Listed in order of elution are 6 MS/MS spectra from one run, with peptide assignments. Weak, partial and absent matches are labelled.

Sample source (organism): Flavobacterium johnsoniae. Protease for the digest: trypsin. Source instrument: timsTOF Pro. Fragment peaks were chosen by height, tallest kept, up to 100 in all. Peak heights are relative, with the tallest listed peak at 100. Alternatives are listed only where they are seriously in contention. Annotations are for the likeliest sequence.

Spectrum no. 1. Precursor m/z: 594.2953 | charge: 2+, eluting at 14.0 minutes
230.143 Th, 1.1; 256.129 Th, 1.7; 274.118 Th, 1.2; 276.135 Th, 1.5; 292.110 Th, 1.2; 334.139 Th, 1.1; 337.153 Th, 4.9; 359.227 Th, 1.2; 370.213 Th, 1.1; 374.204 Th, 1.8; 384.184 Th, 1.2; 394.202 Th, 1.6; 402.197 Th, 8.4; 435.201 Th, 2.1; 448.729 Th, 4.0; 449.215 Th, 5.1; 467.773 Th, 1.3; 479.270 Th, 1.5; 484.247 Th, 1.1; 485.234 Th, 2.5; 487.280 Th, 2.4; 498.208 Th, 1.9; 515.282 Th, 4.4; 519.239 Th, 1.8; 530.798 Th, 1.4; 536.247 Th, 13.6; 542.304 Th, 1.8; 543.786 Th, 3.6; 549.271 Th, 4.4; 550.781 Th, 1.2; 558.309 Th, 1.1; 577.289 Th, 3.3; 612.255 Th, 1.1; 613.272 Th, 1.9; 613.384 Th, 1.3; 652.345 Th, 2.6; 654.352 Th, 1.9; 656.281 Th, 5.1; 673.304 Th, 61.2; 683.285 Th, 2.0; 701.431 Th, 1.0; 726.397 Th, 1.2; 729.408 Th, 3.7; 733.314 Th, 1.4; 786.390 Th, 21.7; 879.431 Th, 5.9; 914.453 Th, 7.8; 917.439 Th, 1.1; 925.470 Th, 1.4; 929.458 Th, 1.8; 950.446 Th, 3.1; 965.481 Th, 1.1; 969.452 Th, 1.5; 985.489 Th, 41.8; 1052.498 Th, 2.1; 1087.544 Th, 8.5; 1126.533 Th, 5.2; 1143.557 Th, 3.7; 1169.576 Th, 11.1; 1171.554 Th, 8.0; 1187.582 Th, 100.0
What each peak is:
- y(3) +N[Ammonia-loss]YR, 435.201
- y(4) +T, 536.247
- y(5) +H, 673.304
- y(5)^2, 337.153
- y(6) +I, 786.390
- y(7) +Q, 914.453
- y(8) +A, 985.489
- b(4), 402.197
- b(5) +I, 515.282
- b(6) +H, 652.345
- y(5)-NH3, 656.281
- y(7)-H2O^2, 448.729
- y(7)-NH3^2, 449.215
- y(8)-H2O^2, 484.247
- b(3)-H2O, 256.129
- b(4)-H2O, 384.184
- a(4), 374.204
- precursor, 1187.582
Best candidate: TTAQIHTN[Ammonia-loss]YR
Confidence: leaning
Neutral mass: 1186.576 Da

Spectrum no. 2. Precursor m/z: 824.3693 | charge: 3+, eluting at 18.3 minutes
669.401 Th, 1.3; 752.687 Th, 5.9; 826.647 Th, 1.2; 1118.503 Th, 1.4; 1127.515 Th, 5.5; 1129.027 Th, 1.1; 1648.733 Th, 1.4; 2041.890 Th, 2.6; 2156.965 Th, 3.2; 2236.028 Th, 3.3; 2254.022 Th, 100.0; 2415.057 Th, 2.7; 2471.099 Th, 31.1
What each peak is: nothing assigned
Best candidate: no reliable match
Neutral mass: 2470.086 Da

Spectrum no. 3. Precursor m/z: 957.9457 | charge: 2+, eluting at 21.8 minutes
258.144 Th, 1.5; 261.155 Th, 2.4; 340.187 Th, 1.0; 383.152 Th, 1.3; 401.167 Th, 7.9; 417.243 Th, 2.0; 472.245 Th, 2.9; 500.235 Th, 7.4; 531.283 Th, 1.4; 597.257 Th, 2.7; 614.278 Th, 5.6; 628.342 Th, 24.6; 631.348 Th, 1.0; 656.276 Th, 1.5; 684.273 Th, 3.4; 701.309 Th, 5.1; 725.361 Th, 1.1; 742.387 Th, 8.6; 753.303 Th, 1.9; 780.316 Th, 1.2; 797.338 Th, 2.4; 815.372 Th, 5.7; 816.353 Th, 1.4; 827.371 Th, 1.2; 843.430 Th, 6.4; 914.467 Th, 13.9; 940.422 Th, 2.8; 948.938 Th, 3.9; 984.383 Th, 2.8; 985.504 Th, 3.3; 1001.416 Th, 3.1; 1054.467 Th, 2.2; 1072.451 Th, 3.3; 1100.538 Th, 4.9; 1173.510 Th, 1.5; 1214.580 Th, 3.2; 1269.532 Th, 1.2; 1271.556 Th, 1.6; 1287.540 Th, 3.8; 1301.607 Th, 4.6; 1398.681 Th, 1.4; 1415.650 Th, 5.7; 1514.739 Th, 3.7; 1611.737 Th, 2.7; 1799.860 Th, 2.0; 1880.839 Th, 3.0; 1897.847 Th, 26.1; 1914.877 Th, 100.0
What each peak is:
- y(2) +NK, 261.155
- y(4) +GV, 417.243
- y(5) +N, 531.283
- y(6) +P, 628.342
- y(7) +N, 742.387
- y(8) +T, 843.430
- y(9) +A, 914.467
- y(10) +A, 985.504
- y(11) +N[Deamidated], 1100.538
- y(12) +N, 1214.580
- y(13) +S, 1301.607
- y(14) +N, 1415.650
- y(16)^2 +DV, 815.372
- y(18) +GL, 1799.860
- b(4), 401.167
- b(5) +V, 500.235
- b(6) +N, 614.278
- b(7) +S, 701.309
- b(10) +NN[Deamidated]A, 1001.416
- b(11) +A, 1072.451
- b(12) +T, 1173.510
- b(13) +N, 1287.540
- y(7)-NH3, 725.361
- y(16)-H2O, 1611.737
- b(4)-H2O, 383.152
- b(6)-NH3, 597.257
- b(8)-H2O, 797.338
- b(10)-NH3, 984.383
- b(13)-H2O, 1269.532
- a(3), 258.144
- precursor-H2O^2, 948.938
- precursor, 1914.877
Best candidate: DGLDVNSNN[Deamidated]AATNPNGVNK
Confidence: fairly confident
PTMs: deamidation on N9
Calculated mass: 1913.8715 Da
Bonds covered: 15 of 18
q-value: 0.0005
Neutral mass: 1913.877 Da

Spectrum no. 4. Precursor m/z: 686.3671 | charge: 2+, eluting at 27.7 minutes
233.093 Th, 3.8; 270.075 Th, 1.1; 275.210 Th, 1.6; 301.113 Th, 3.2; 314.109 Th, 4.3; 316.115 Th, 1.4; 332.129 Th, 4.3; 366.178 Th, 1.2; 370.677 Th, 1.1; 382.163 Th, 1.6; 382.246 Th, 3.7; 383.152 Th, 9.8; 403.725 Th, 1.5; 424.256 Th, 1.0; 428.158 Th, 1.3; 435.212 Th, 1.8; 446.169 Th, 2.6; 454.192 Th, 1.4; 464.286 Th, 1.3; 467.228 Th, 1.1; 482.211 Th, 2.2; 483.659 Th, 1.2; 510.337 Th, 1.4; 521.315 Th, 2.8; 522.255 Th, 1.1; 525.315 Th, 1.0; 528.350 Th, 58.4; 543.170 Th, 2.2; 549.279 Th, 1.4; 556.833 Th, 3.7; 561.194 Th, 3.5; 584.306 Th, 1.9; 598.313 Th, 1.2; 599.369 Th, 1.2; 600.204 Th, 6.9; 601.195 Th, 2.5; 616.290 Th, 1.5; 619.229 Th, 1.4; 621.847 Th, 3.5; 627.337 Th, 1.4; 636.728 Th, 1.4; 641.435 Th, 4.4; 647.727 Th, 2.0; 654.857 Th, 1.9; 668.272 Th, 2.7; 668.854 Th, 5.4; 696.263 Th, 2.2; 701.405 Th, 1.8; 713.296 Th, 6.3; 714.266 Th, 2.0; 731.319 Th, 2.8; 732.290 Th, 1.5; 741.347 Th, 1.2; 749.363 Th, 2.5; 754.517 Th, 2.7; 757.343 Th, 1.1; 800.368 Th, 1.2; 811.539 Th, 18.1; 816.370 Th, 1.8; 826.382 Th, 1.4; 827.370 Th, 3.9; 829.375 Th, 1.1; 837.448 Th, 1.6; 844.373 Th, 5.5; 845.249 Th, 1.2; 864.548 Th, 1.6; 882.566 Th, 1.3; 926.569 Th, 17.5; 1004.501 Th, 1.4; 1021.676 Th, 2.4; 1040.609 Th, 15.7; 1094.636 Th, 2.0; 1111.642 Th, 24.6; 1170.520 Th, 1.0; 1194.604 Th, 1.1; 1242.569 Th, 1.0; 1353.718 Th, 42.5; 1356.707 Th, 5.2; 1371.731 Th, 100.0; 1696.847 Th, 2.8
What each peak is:
- y(2) +KK, 275.210
- y(5) +PGV, 528.350
- y(6) +I, 641.435
- y(7) +L, 754.517
- y(8) +G, 811.539
- y(9) +N[Deamidated], 926.569
- y(10) +N, 1040.609
- y(11) +A, 1111.642
- y(12)^2 +M, 621.847
- b(3) +EMA, 332.129
- b(4) +N, 446.169
- b(5) +N[Deamidated], 561.194
- y(11)-NH3, 1094.636
- b(4)-H2O, 428.158
- b(6)-H2O, 600.204
- b(6)-NH3, 601.195
- b(7)-H2O, 713.296
- b(7)-NH3, 714.266
- b(8)-H2O, 826.382
- b(8)-NH3, 827.370
- a(2), 233.093
- precursor, 1371.731
- internal ANN[Deamidated], 301.113
- internal PGVK, 382.246
Best candidate: EMANN[Deamidated]GLIPGVKK
Confidence: confident
PTMs: deamidation on N5
Calculated mass: 1370.7228 Da
Bonds covered: 9 of 12
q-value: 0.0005
Neutral mass: 1370.720 Da

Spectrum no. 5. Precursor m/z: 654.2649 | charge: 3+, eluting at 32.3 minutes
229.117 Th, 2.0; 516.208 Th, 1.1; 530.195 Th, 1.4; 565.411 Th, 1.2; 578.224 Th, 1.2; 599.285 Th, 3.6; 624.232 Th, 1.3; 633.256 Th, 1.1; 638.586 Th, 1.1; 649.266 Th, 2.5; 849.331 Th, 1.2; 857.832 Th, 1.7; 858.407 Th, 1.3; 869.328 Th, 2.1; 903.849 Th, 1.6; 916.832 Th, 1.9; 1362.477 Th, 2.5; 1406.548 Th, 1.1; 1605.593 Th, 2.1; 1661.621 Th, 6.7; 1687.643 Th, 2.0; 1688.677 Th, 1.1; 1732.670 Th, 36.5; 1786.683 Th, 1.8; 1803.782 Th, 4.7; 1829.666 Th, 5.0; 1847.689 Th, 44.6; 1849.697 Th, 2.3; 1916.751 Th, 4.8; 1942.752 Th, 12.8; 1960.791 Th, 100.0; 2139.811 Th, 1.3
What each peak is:
- y(5), 599.285
- y(15), 1661.621
- y(16) +A, 1732.670
- y(16)^3, 578.224
- y(17) +D, 1847.689
- b(2) +ID, 229.117
- b(13), 1362.477
- y(16)-H2O^2, 857.832
- y(17)-H2O, 1829.666
Best candidate: IDAGEASTFESTDMTGYK with a calcium ion in place of two protons (+37.947 Da); the site is not settled
Confidence: doubtful
Neutral mass: 1959.773 Da

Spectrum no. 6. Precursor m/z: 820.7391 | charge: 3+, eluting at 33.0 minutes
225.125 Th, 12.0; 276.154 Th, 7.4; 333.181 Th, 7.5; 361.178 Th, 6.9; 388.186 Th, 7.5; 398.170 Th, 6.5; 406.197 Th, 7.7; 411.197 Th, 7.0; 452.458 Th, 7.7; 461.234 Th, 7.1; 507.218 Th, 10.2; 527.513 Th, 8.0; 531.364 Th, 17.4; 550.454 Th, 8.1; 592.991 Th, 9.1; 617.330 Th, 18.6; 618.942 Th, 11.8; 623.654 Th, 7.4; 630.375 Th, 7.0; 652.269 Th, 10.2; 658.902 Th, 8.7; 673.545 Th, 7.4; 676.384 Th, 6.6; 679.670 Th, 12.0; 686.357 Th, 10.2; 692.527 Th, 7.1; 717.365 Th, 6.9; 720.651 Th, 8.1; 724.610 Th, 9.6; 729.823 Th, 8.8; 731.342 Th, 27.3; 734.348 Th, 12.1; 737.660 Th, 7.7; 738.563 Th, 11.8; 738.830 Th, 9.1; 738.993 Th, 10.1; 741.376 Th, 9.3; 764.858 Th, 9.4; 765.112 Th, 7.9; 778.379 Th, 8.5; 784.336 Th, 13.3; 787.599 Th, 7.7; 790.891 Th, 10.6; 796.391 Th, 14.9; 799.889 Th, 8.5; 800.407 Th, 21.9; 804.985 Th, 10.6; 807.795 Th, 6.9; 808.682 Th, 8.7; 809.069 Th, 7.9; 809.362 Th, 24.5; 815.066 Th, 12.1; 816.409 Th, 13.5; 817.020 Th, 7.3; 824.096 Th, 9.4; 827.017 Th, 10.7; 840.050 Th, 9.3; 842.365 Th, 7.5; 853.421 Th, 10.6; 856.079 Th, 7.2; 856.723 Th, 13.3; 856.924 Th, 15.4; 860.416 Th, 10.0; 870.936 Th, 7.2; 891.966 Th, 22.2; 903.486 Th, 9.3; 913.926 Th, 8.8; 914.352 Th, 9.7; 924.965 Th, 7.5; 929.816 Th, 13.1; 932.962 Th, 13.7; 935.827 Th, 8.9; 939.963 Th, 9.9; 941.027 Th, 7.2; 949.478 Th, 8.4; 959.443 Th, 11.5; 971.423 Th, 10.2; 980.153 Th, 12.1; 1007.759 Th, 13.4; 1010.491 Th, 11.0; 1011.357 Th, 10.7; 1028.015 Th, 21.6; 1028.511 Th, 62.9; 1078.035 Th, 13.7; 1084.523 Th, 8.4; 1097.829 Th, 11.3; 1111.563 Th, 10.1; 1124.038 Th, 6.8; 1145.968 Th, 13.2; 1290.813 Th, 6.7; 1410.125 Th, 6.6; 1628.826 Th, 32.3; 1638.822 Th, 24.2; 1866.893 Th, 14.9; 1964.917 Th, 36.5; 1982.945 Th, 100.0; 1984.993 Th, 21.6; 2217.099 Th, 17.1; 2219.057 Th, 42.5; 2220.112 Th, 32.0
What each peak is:
- y(2) +EK, 276.154
- y(3) +G, 333.181
- y(6) +GNL, 617.330
- y(8) +AQ, 816.409
- y(15)^2, 799.889
- y(17)^2 +AL, 891.966
- y(20)^2 +ASN, 1028.015
- b(3) +ELY, 406.197
- y(15)-H2O^2, 790.891
- y(18)-H2O^2, 939.963
- b(2)-H2O, 225.125
- b(3)-H2O, 388.186
- b(7)-H2O, 731.342
- b(17)-NH3^2, 913.926
- b(21)-NH3^2, 1084.523
- precursor-NH3^3, 815.066
Best candidate: ELYASNALQTTHN[Deamidated]LSAQGNLGEK
Confidence: tentative
Alternative assignments: ELYASNALQ[Deamidated]TTHNLSAQGNLGEK [doubtful]
Neutral mass: 2459.195 Da